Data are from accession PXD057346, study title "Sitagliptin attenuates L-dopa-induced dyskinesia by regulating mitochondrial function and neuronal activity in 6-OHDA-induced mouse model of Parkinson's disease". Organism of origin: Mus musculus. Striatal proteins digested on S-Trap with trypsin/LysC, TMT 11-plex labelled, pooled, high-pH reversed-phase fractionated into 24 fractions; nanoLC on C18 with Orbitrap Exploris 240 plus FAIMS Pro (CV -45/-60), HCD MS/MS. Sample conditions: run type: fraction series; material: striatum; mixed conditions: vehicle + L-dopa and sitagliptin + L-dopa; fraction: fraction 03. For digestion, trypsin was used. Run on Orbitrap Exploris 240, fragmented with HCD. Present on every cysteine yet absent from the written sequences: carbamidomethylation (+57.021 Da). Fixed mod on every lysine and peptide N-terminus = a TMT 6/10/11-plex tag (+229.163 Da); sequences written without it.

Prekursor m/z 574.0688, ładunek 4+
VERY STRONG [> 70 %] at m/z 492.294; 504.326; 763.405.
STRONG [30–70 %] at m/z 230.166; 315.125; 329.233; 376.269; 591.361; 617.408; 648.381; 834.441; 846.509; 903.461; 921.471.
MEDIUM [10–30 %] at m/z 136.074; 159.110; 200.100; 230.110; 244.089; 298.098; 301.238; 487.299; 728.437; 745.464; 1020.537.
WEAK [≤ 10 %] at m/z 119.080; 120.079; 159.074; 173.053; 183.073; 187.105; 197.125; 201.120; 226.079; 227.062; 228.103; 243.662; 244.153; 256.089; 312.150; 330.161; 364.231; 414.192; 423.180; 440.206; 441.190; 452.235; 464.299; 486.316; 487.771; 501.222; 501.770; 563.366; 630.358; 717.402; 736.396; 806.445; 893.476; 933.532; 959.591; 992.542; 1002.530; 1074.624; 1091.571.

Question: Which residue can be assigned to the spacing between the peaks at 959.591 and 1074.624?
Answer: The two peaks differ by 115.033; this matches aspartate (D), residue mass 115.027.

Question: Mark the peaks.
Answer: immonium Y at 136.074; int(AS) at 159.074; int(SV-CO) at 159.110; int(GN(deam)) at 173.053; int(SV) at 187.105; int(AQ) at 200.100; int(TQ) at 230.110; cleaved tag at 230.166; int(QD) at 244.089; y2-NH3++ at 244.153; a1 at 301.238; int(DIT-H2O) at 312.150; int(AQD) at 315.125; b1 at 329.233; int(DIT) at 330.161; y1 at 376.269; int(VAQD) at 414.192; a2 at 464.299; y2-H2O at 486.316; y2-NH3 at 487.299; b2 at 492.294; y2 at 504.326; a3 at 563.366; b3 at 591.361; y3 at 617.408; b4 at 648.381; y4-NH3 at 728.437; y4 at 745.464; b5 at 763.405; a6 at 806.445; b6 at 834.441; y5 at 846.509; a7 at 893.476; b7-H2O at 903.461; b7 at 921.471; y6 at 959.591; a8 at 992.542; b8-H2O at 1002.530; b8 at 1020.537; y7 at 1074.624; b9 at 1091.571

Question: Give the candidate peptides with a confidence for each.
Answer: VYVGN(deam)ASVAQDITQLQK
Estimated probability: 99%
Other candidates: none

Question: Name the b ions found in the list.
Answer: b1, b2, b3, b4, b5, b6, b7, b8 and b9.

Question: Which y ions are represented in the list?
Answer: y1, y2, y3, y4, y5, y6 and y7.